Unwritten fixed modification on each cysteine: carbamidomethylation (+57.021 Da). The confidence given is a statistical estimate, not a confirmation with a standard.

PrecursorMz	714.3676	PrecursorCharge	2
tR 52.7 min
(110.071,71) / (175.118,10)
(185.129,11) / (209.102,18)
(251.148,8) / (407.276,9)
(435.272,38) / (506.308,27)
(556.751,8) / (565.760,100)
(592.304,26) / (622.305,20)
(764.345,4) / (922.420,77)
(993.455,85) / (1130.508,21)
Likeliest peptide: ALIHAGTGN(+0.98)GSVSSR
Match probability: 70%
Alternative assignments: AIIHAGTGN(+0.98)GSVSSR (confidence 30%)
These differ only by I and L, which have the same mass.
Precursor neutral mass: 1426.721 Da
Fragment matches (top candidate): y12^2 565.760; y11 993.455; y10 922.420; imm. H 110.071; b4 435.272; b5 506.308; y6 592.304; y12 1130.508; y13^2 622.305; internal HA 209.102; b2 185.129; y1 175.118; a4 407.276; y12-H2O^2 556.751; internal IH 251.148; y8 764.345

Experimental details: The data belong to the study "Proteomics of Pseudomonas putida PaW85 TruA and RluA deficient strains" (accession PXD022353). The sample originates from Pseudomonas putida KT2440. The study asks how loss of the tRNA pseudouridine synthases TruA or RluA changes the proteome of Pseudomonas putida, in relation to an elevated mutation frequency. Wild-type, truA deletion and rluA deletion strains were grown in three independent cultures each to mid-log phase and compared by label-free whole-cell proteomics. Experimental condition: strain: PaW85 (KT2440 isogenic); material: whole cells; genotype: rluA deletion; medium: M9 glucose + casamino acids; time: mid-log phase. Enzyme: trypsin. Which instrument? LTQ Orbitrap XL.